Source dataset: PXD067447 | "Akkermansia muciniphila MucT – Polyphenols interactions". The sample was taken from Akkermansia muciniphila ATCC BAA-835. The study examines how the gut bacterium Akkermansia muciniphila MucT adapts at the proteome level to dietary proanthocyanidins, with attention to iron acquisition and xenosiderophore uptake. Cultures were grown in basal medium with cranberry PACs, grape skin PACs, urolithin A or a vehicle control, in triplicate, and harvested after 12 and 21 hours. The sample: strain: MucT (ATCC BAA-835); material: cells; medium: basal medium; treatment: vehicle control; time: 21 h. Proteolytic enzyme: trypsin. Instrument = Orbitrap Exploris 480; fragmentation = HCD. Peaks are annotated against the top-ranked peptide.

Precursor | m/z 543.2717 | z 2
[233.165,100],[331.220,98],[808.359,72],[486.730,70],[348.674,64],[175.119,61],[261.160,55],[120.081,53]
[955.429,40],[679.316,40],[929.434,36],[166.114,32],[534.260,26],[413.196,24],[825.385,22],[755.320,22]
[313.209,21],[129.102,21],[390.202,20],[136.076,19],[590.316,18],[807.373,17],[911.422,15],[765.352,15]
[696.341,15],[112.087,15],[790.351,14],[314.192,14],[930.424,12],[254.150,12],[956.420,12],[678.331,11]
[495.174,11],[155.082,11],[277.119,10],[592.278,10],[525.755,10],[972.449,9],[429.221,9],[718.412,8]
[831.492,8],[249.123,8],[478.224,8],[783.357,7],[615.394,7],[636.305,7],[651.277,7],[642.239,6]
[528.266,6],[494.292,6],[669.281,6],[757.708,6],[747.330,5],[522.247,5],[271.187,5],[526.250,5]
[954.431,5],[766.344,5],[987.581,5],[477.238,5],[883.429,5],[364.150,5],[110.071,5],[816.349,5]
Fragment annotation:
233.165,a2
331.220,y2
808.359,y6-17
486.730,y7^2+
348.674,y5^2+
175.119,y1
261.160,b2
120.081,imm. F
955.429,y7-17
679.316,y5-17
413.196,y6^2+
825.385,y6
755.320,b6
313.209,y2-18
390.202,b3
136.076,imm. Y
807.373,y6-18
911.422,b7
696.341,y5
112.087,imm. R-17
314.192,y2-17
678.331,y5-18
495.174,ESYD internal
277.119,FE internal
592.278,y4-17
972.449,y7
429.221,y3-17
249.123,FE-28 internal
477.238,b4
883.429,a7
364.150,FES internal
Peptide matches:
1. LFESYDRR: confident, 99%
Share of listed intensity explained: 73%
Cleavages seen: 6 of 7
Source protein: GGGtGRT protein (Amuc_1903, B2UNK1)
Measured neutral mass: 1084.529 Da
Stretches of unproven order: Y5-D6